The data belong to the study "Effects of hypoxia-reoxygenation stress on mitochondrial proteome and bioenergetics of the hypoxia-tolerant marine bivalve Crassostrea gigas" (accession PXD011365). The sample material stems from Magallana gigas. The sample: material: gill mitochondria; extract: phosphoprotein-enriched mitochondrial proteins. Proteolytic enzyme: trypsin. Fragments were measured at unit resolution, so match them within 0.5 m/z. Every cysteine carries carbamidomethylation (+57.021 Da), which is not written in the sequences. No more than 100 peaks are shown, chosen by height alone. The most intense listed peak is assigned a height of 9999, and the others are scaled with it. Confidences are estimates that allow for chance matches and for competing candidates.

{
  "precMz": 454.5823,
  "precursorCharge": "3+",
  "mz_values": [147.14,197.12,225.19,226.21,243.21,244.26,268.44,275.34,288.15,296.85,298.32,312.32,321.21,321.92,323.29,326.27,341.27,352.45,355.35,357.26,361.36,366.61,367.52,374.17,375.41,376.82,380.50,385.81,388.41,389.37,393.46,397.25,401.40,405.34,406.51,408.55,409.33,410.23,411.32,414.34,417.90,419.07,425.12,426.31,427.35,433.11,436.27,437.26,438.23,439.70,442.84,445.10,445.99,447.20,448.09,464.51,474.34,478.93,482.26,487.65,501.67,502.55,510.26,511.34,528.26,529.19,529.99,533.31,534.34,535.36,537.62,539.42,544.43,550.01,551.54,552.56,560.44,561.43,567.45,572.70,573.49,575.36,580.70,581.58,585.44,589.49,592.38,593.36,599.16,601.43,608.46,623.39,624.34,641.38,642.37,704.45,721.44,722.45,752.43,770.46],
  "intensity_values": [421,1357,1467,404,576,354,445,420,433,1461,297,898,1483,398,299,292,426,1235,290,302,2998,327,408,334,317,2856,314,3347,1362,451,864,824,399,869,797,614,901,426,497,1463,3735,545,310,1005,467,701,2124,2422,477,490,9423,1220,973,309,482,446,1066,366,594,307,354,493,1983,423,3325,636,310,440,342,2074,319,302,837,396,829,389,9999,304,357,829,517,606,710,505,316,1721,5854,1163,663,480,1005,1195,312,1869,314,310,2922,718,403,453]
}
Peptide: ELN[+0.9840]GILEGFLQK
Assignment confidence: very strong
Modifications: deamidation on N3 | Mass error: +0.9 ppm | Explained intensity: 54% | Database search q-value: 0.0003 | Neutral mass: 1360.725 Da
Peak identities: y1 at 147.14, b2-18 at 225.19, b2 at 243.21, y5^2 at 296.85, b6-18^2 at 312.32, b6^2 at 321.21, y6^2 at 361.36, b7-18^2 at 376.82, b7^2 at 385.81, y3 at 388.41, y3 iso1 at 389.37, b4-18 at 397.25, b8-18^2 at 405.34, b8^2 at 414.34, y7^2 at 417.90, y8^2 at 474.34, b5-18 at 510.26, b5 at 528.26, b5 iso1 at 529.19, y4 at 535.36, b10^2 at 544.43, y10^2 at 560.44, y5 at 592.38, y5 iso1 at 593.36, b6-18 at 623.39, b6 at 641.38, b6 iso1 at 642.37, y6 at 721.44, y6 iso1 at 722.45, b7 at 770.46